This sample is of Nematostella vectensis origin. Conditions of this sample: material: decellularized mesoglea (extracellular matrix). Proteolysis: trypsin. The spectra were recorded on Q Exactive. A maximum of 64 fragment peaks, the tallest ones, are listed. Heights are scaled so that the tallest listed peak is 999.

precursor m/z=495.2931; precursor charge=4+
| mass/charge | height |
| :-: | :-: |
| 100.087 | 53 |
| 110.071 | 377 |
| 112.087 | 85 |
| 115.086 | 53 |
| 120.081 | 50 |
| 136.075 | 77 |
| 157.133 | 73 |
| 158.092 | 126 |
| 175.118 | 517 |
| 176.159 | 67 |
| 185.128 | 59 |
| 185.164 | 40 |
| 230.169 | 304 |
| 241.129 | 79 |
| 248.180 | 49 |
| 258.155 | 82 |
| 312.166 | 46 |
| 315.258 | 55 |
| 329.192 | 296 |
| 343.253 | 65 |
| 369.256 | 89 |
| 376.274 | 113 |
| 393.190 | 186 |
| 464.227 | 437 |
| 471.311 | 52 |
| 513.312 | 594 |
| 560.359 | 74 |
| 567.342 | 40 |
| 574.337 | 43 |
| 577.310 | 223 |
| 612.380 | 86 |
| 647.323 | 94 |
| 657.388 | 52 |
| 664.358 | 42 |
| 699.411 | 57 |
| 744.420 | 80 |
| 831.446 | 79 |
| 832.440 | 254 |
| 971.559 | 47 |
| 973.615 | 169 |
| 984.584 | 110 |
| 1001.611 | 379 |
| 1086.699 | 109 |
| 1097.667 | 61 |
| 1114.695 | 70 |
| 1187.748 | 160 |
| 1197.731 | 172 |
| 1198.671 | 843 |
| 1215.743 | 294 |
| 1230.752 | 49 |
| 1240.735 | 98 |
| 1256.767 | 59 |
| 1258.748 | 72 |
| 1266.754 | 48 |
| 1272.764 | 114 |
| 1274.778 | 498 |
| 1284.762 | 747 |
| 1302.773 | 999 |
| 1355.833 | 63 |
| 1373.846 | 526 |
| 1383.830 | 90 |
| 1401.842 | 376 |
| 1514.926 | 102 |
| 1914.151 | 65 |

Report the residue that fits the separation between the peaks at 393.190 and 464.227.
The distance between the peaks is 71.037, which fits the residue mass of alanine (A), 71.037.

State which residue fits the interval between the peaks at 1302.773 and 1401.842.
Observed difference: 99.069. Matching residue: valine (V). Residue mass: 99.068.

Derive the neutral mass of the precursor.
Neutral mass = 4 × (m/z − 1.00728) = 1977.143 Da.

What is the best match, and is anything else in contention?
(tmt)-K(tmt)REEITSVLAAM(ox)R - 99%

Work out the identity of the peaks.
112.087 -> imm R-NH3; 157.133 -> int LA-CO; 158.092 -> y1-NH3; 175.118 -> y1; 185.128 -> int LA; 230.169 -> tag ion; 258.155 -> y2-CH4SO; 329.192 -> y3-CH4SO; 393.190 -> y3; 464.227 -> y4; 513.312 -> y5-CH4SO; 577.310 -> y5; 612.380 -> y6-CH4SO; 699.411 -> y7-CH4SO; 973.615 -> a4; 984.584 -> b4-NH3; 1001.611 -> b4; 1086.699 -> a5; 1097.667 -> b5-NH3; 1114.695 -> b5; 1187.748 -> a6; 1197.731 -> b6-H2O; 1215.743 -> b6; 1274.778 -> a7; 1284.762 -> b7-H2O; 1302.773 -> b7; 1373.846 -> a8; 1383.830 -> b8-H2O; 1401.842 -> b8; 1514.926 -> b9

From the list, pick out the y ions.
y1, y3, y4 and y5.